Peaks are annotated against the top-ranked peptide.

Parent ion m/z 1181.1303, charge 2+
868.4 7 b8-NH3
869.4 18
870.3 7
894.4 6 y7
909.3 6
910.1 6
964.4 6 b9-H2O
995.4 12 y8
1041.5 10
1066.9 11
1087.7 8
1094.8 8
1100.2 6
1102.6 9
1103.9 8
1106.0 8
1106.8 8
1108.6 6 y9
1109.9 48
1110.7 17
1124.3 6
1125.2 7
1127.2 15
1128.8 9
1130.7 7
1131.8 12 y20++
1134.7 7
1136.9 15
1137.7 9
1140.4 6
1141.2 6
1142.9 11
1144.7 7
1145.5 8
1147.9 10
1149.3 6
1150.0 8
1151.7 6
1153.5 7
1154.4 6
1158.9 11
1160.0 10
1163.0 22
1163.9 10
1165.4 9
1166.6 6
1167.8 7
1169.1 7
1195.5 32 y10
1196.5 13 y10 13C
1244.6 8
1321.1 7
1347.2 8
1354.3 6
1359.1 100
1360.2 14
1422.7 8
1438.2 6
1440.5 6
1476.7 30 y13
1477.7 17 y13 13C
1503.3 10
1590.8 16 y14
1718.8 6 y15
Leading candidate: VELSDVQNPAISITENVLHFK(+8.01) 99%
Mods: a heavy SILAC label on K21
Molecular formula: C99[13C]6H169N25[15N]2O34
Mass error: -0.3 ppm
Intensity explained: 22%
Bond coverage: 8 of 20
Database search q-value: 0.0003
Residues the ladder does not order: E2-V6, P9-I11, E15-K21

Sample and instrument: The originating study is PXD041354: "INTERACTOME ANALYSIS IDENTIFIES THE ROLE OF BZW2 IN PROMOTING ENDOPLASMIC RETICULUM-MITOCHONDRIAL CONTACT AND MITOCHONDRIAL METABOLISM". This sample is of Homo sapiens origin. Conditions of this sample: strain: HEK293; material: cells; genotype: stable BZW2 expression; extract: anti-FLAG immunoprecipitation. Proteolysis was carried out with trypsin. Note that the data were acquired on Orbitrap Fusion with CID fragmentation. The fragment scans are low resolution (about ±0.5 m/z).